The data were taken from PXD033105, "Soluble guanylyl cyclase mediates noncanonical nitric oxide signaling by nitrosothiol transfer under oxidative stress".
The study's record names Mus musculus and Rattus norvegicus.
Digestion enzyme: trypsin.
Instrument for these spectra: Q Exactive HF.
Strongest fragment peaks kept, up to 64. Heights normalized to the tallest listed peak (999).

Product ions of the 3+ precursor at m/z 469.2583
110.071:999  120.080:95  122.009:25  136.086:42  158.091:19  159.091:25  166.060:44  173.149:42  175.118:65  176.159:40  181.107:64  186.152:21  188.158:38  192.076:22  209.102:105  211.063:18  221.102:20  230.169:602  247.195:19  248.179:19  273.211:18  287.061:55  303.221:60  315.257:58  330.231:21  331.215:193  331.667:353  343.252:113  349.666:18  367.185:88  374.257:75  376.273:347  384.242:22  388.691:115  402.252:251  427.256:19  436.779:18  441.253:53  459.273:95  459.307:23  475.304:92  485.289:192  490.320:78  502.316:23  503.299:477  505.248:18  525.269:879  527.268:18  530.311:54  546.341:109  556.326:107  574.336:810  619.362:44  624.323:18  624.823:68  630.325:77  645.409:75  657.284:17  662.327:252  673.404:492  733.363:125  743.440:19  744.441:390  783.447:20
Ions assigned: 376.273 [y1 +K(+229.16)], 525.269 [y2 +C(+45.99)], 662.327 [y3 +H], 331.667 [y3^2+], 733.363 [y4 +A], 367.185 [y4^2+], 331.215 [b1 +(+229.16)-T], 402.252 [b2 +A], 503.299 [b3 +T], 574.336 [b4 +A], 673.404 [b5 +V], 744.441 [b6 +A], 441.253 [b7^2+ +H], 384.242 [b2-18], 485.289 [b3-18], 556.326 [b4-18], 303.221 [a1], 374.257 [a2], 475.304 [a3], 546.341 [a4], 645.409 [a5], 181.107 [int(AH-28)], 209.102 [int(AH)], 287.061 [int(HC(+45.99))], 110.071 [imm. H], 230.169 [cleaved tag]
Assignment: (+229.16)-TATAVAHC(+45.99)K(+229.16), 99%
Mods: a TMT 6/10/11-plex tag on the N-terminus, methylthio (MMTS) blocking on C8 and a TMT 6/10/11-plex tag on K9
Formula: C54[13C]8H106N14[15N]2O16S2
Theoretical neutral mass: 1404.7623 Da
Error: -6.6 ppm
Share of listed intensity explained: 83%
Bond coverage: 8 of 8
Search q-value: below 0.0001
Neutral mass: 1404.753 Da